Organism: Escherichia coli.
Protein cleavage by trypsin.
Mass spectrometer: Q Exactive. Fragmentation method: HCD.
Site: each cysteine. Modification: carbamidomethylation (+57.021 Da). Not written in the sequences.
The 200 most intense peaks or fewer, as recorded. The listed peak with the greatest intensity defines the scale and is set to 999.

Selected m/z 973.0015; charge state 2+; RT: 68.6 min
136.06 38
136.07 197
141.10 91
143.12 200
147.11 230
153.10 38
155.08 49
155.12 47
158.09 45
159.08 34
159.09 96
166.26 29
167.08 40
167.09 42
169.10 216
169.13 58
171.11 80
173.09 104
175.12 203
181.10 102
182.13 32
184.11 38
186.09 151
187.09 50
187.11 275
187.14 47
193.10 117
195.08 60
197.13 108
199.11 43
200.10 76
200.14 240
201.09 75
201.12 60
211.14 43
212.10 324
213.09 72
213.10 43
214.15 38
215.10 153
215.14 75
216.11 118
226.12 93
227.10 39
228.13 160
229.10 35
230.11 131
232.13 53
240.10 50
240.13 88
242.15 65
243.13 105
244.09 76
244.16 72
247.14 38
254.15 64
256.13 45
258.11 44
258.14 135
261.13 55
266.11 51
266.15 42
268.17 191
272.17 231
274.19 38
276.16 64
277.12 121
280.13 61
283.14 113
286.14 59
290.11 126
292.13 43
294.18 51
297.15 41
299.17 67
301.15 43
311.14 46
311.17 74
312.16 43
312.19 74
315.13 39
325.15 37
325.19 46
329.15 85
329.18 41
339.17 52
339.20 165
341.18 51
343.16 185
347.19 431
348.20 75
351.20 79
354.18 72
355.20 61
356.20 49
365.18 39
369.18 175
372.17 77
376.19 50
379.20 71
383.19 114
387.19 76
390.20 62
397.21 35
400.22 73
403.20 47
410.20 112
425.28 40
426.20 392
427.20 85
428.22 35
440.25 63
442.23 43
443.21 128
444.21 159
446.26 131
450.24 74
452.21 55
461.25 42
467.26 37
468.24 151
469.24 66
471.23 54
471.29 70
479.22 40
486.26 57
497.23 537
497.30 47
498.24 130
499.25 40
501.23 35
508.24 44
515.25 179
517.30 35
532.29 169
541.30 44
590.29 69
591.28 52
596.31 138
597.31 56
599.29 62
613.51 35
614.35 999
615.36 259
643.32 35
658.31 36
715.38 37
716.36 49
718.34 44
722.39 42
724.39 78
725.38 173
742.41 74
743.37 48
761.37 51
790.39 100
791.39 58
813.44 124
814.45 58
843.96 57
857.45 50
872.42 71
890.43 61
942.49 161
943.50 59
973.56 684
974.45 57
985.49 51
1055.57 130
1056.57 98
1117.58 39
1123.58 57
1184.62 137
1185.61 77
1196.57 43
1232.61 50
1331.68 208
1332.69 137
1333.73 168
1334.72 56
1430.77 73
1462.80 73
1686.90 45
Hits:
1) DVQTAVFEIEAQPAVAEK: 99%
Modifications: none; Elemental formula: C86H137N21O30; Monoisotopic mass: 1943.9840 Da; Error: +2.3 ppm; Explained intensity: 56%; Measured neutral mass: 1943.988 Da; Order not shown by the fragments: D1-V2
Explained peaks: y1 = 147.11; y2 = 276.16; y3 = 347.19; y4 = 446.26; y5 = 517.30; y6 = 614.35; y7 = 742.41; y8 = 813.44; y9 = 942.49; y10 = 1055.57; y11 = 1184.62; y12 = 1331.68; y13 = 1430.77; b2 = 215.10; b3 = 343.16; b4 = 444.21; b5 = 515.25; b7 = 761.37; b8 = 890.43; y2-H2O = 258.14; y3-H2O = 329.18; y7-H2O = 724.39; y7-NH3 = 725.38; y16-NH3^2 = 857.45; b3-H2O = 325.15; b4-H2O = 426.20; b5-H2O = 497.23; b6-H2O = 596.31; b7-H2O = 743.37; b8-H2O = 872.42; b9-H2O = 985.49; a2 = 187.11; PA-CO internal = 141.10; AV-CO internal = 143.12; TA-H2O internal = 155.08; PA internal = 169.10; AV internal = 171.11; TA internal = 173.09; AQ internal = 200.10; VQ-CO internal = 200.14; EA internal = 201.09; QT-H2O internal = 212.10; EI-CO internal = 215.14; QP internal = 226.12; VQ internal = 228.13; QT internal = 230.11; AVA internal = 242.15; EI internal = 243.13; VF internal = 247.14; PAV internal = 268.17; FE internal = 277.12; QTA-H2O internal = 283.14; AQP internal = 297.15; QTA internal = 301.15; EAQ-H2O internal = 311.14; EAQ internal = 329.15; PAVA internal = 339.20; VFE internal = 376.19; FEI internal = 390.20; VQTA internal = 400.22; IEAQ internal = 442.23; PAVAE internal = 468.24; QT-H2O internal iso1 = 213.10; y3 iso1 = 348.20; b4-H2O iso1 = 427.20; PAVAE internal iso1 = 469.24; b5-H2O iso1 = 498.24; y6 iso1 = 615.36; y8 iso1 = 814.45; y10 iso1 = 1056.57; y11 iso1 = 1185.61; y12 iso1 = 1332.69